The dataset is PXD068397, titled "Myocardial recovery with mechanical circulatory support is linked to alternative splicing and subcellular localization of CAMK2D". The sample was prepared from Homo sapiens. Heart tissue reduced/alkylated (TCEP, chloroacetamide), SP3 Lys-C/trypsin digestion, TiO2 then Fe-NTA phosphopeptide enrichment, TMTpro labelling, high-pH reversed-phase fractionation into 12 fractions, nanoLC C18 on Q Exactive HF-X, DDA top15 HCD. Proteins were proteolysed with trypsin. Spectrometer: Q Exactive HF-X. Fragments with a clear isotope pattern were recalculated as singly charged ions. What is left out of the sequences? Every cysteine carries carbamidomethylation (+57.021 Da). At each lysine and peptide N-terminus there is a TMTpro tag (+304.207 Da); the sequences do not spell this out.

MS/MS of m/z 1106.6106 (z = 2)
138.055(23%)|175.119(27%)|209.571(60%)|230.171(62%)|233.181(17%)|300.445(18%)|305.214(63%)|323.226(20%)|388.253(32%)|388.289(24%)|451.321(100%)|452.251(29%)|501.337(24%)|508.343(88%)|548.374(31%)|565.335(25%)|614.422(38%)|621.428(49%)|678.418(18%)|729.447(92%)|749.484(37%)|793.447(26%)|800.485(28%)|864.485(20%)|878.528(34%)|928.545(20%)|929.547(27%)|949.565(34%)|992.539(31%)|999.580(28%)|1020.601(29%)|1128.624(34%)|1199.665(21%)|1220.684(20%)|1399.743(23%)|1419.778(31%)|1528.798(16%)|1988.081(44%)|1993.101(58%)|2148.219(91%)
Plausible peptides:
* M[Oxidation]LIDAQAEAAEQLGK (confident, 99%)
Elemental formula: C83[13C]14H164N20[15N]4O31S
Calculated mass: 2211.2066 Da
Precursor error: +0.0 ppm
Intensity explained: 63%
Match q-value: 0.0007
Organism: Homo sapiens
Peak assignments:
  305.214 intact tag
  451.321 y1
  452.251 b1
  501.337 b2-CH4SO
  508.343 y2
  565.335 b2
  614.422 b3-CH4SO
  621.428 y3
  678.418 b3
  729.447 b4-CH4SO
  749.484 y4
  793.447 b4
  800.485 b5-CH4SO
  864.485 b5
  878.528 y5
  928.545 b6-CH4SO
  949.565 y6
  992.539 b6
  999.580 b7-CH4SO
  1020.601 y7
  1128.624 b8-CH4SO
  1199.665 b9-CH4SO
  1220.684 y9
  1399.743 b11-CH4SO
  1419.778 y11